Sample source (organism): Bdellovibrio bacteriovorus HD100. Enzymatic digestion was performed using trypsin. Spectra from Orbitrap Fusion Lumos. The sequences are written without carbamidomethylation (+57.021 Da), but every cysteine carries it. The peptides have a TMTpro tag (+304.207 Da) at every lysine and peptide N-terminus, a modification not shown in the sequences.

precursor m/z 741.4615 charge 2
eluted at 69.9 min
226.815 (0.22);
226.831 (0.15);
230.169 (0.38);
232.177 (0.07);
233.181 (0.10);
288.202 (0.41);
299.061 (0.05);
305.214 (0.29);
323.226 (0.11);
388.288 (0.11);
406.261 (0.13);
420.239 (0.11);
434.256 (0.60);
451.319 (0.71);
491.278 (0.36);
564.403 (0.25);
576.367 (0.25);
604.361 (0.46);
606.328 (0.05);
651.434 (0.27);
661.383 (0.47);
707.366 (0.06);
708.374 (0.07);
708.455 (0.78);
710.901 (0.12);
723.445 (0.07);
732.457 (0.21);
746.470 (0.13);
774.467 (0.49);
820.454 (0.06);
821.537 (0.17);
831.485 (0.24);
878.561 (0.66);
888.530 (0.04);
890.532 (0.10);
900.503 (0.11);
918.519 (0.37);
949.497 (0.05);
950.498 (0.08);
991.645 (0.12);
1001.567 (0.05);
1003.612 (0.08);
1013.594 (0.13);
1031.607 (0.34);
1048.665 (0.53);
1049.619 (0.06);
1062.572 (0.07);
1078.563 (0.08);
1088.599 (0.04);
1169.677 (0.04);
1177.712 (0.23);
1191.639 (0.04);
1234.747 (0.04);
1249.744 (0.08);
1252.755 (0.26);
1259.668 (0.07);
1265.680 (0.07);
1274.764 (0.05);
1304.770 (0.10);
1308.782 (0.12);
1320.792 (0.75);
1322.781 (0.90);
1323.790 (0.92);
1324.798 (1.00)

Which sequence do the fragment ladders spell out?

The precursor at m/z 741.4615, charge 2+, has a neutral mass of 1480.908 Da.

y ladder as read from the C-terminus, with water plus a proton (19.018) as the base:
y1 451.319: +432.301 = K(+304.21)
y2 564.403: +113.084 = L/I
y3 651.434: +87.031 = S
y4 708.455: +57.021 = G
y5 821.537: +113.082 = L/I
y6 878.561: +57.024 = G
y7 991.645: +113.084 = L/I
y8 1048.665: +57.020 = G
The last y ion falls 433.25 short of MH+, which corresponds to E with the terminal +304.21

b series, N-terminal residue first, counted from a proton (1.007):
b1 434.256: +433.249 = E with the terminal +304.21
b2 491.278: +57.022 = G
b3 604.361: +113.083 = L/I
b4 661.383: +57.022 = G
b5 774.467: +113.084 = L/I
b6 831.485: +57.018 = G
b7 918.519: +87.034 = S
b8 1031.607: +113.088 = L/I
MH+ - H2O - last b ion: 432.30 = K(+304.21)

This spectrum was matched to EGLGLGSLK, which has a computed mass of 1480.911 Da. Telling L from I takes more than these masses.

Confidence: very high
Annotated peaks: 451.32: y1 +K | 564.40: y2 +L | 651.43: y3 +S | 708.46: y4 +G | 821.54: y5 +L | 878.56: y6 +G | 991.65: y7 +L | 1048.67: y8 +G | 434.26: b1 +E | 491.28: b2 +G | 604.36: b3 +L | 661.38: b4 +G | 774.47: b5 +L | 831.49: b6 +G | 918.52: b7 +S | 1031.61: b8 +L | 900.50: b7-18 | 1013.59: b8-18 | 406.26: a1 | 576.37: a3 | 746.47: a5 | 1003.61: a8 | 732.46: parent-18^2 | 305.21: tag ion